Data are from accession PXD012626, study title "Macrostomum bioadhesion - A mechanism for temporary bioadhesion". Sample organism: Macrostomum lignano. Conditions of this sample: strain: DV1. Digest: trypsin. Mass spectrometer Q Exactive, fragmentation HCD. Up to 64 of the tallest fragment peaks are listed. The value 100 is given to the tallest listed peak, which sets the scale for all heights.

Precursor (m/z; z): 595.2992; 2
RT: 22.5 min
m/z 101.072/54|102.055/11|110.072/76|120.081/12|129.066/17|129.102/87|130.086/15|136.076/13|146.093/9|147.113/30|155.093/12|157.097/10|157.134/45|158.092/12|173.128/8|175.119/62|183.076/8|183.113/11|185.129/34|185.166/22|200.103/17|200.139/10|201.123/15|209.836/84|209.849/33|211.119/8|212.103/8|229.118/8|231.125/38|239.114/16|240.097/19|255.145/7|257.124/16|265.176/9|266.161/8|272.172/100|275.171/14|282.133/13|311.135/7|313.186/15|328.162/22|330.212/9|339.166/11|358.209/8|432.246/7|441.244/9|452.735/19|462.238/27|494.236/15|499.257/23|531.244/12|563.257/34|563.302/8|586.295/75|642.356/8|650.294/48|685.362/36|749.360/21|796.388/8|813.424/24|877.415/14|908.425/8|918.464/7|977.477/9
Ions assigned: 175.119 -> y1; 563.257 -> y5; 282.133 -> y5^2; 650.294 -> y6; 749.360 -> y7; 877.415 -> y8; 185.129 -> b2; 313.186 -> b3; 441.244 -> b4; 158.092 -> y1-17; 499.257 -> y5-64; 685.362 -> y7-64; 813.424 -> y8-64; 494.236 -> y9-18^2; 157.134 -> a2; 563.302 -> precursor-64^2; 586.295 -> precursor-18^2; 328.162 -> int AQQ; 101.072 -> immonium Q
Putative peptide: IAQQVSPSGM[+15.9949]R, very likely
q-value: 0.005
Measured neutral mass: 1188.584 Da
Order not shown by the fragments: I1-A2, P7-M10